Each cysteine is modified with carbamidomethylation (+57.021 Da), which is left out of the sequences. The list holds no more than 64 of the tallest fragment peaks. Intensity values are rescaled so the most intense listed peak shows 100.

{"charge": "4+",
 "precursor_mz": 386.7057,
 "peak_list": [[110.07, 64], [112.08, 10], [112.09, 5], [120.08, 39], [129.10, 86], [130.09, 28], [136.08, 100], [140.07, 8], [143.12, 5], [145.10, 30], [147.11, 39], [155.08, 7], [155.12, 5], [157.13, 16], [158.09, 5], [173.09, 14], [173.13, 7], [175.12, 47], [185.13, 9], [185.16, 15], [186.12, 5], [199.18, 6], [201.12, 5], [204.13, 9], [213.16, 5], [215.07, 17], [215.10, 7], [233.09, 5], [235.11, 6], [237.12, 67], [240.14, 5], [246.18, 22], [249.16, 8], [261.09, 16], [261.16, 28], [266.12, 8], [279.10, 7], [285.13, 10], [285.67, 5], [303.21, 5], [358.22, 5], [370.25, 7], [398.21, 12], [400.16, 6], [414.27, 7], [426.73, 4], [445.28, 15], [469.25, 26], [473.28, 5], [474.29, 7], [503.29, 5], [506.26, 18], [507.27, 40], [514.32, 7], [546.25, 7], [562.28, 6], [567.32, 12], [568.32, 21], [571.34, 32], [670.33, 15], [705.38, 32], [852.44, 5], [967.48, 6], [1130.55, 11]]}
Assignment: KTALYDFHVAHGGK, probability 99%
Modified residues: none | Monoisotopic mass: 1542.7943 Da | Error: -0.4 ppm | Bonds covered: 10 of 13 | Protein match: Aminomethyltransferase (LOC100824957, I1J202) | Observed mass: 1542.794 Da | Residues whose order the peaks leave open: K1-L4
Peak annotations:
| m/z | ion |
|---|---|
| 147.11 | y1 |
| 204.13 | y2 |
| 261.16 | y3 |
| 398.21 | y4 |
| 469.25 | y5 |
| 568.32 | y6 |
| 705.38 | y7 |
| 852.44 | y8 |
| 426.73 | y8²⁺ |
| 967.48 | y9 |
| 1130.55 | y10 |
| 414.27 | b4 |
| 129.10 | y1-H2O |
| 130.09 | y1-NH3 |
| 186.12 | y2-H2O |
| 400.16 | internal DFH |
| 110.07 | imm. H |
| 120.08 | imm. F |
| 136.08 | imm. Y |

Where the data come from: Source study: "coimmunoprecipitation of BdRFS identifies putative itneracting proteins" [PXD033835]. The sample analysed here came from Brachypodium distachyon. Sample conditions: material: leaf; health: healthy; extract: co-immunoprecipitation eluate, in-gel trypsin digest. Proteolysis: trypsin. Acquisition was done on Q Exactive HF. Note that fragments of known charge are reported as if singly charged.